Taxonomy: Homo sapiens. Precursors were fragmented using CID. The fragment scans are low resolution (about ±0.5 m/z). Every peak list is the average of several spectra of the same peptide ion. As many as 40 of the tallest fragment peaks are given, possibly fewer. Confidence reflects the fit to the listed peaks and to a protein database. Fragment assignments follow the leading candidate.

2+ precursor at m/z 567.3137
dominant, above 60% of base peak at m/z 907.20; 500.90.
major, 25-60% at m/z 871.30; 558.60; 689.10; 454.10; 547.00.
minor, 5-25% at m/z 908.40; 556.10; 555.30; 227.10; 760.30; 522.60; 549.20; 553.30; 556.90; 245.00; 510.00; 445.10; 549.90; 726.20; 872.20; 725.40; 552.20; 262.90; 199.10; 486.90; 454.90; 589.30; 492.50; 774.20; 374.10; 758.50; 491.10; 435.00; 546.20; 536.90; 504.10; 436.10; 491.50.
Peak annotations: 262.90 is y2 +ED, 504.10 is y4 +QL, 689.10 is y6 +GK, 760.30 is y7 +A, 907.20 is y8 +F, 454.10 is y8 2+, 227.10 is b2 +LI, 374.10 is b3 +F, 445.10 is b4 +A, 871.30 is b8, 500.90 is b9 2+ +E, 245.00 is y2-H2O, 199.10 is a2, 558.60 is parent-H2O 2+, 872.20 is b8 13C
Candidates, best first:
* LIFAGKQLED (99%)
Elemental formula: C52H84N12O16
Calculated mass: 1132.6128 Da
Bonds covered: 6 of 9